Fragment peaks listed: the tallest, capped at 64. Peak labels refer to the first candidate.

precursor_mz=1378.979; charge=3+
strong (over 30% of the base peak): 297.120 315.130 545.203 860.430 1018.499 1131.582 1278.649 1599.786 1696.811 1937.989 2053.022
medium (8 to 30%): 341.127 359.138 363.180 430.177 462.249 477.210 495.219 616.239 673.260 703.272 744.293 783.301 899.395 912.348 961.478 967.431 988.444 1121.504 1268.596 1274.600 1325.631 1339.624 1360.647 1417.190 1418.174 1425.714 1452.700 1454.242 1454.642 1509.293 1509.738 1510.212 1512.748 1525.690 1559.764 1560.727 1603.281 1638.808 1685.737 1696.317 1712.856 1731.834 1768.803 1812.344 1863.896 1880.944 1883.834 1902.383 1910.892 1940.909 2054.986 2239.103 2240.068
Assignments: 363.180 = y3 +MGR, 462.249 = y4 +V, 860.430 = y8, 961.478 = y9 +T, 1018.499 = y10 +G, 1131.582 = y11 +L, 1278.649 = y12 +F, 1425.714 = y13 +F, 1512.748 = y14 +S, 1599.786 = y15 +S, 1712.856 = y16 +I, 1880.944 = y18 +PA, 1937.989 = y19 +G, 2053.022 = y20 +N(deam), 2239.103 = y21 +W, 1274.600 = y24++ +GDH, 1360.647 = y26++ +AT, 1417.190 = y27++ +L, 1452.700 = y28++ +A, 1559.764 = y30++ +TL, 1603.281 = y31++ +S, 1638.808 = y32++ +A, 1696.317 = y33++ +D, 1731.834 = y34++ +A, 1910.892 = y37++ +PTC(cam), 315.130 = b3 +EGQ, 673.260 = b6 +PTC(cam), 744.293 = b7 +A, 1902.383 = y37-NH3++, 297.120 = b3-H2O, 495.219 = b5-H2O, 912.348 = b9-H2O, 341.127 = internal PTC(cam)-H2O, 359.138 = internal PTC(cam), 430.177 = internal PTC(cam)A, 545.203 = internal PTC(cam)AD, 616.239 = internal PTC(cam)ADA, 1696.811 = y33++ 13C
Candidate sequences:
1) EGQPTC(cam)ADASTLALATGDHWN(deam)GPAISSFFLGTPTAEVMGR | 0.95
Chemical formula: C179H272N48O61S2
Explained intensity: 75%
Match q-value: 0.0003
From protein: 5'-nucleotidase family protein (MXAN_2470, Q1D9I3)
Residues whose order the peaks leave open: E1-Q3, P4-C6, T11-L12, A15-T16, G17-H19, P23-A24, P33-E36, M38-R40

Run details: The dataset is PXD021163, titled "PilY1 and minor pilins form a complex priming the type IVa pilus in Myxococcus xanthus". Taxon: Myxococcus xanthus DK 1622. Conditions of this sample: strain: DK1622 derivative. Enzyme: trypsin. MS instrument: Q Exactive.